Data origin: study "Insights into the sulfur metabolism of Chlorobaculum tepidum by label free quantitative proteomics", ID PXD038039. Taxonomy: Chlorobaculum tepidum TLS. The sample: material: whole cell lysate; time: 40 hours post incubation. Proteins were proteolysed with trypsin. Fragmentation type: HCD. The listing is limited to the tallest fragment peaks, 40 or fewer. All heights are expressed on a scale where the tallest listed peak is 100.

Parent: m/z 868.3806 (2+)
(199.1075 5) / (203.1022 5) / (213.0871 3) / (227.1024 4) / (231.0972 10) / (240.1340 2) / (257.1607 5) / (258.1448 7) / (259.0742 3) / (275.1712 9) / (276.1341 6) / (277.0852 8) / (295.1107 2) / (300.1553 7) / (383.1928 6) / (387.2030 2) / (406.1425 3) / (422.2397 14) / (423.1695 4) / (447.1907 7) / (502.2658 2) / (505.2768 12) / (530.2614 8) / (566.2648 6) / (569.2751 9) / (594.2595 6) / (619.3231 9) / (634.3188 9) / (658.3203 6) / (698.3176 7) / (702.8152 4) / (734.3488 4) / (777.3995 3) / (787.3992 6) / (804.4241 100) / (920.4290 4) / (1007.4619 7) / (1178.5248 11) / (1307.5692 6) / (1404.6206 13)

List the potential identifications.
  TETPEGNSWDMAIER, probability 0.99

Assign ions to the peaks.
m/z 203.1022: a2
m/z 213.0871: b2-18
m/z 231.0972: b2
m/z 619.3231: y5
m/z 702.8152: y12(2+)
m/z 734.3488: y6
m/z 920.4290: y7
m/z 1007.4619: y8
m/z 1178.5248: y10
m/z 1307.5692: y11
m/z 1404.6206: y12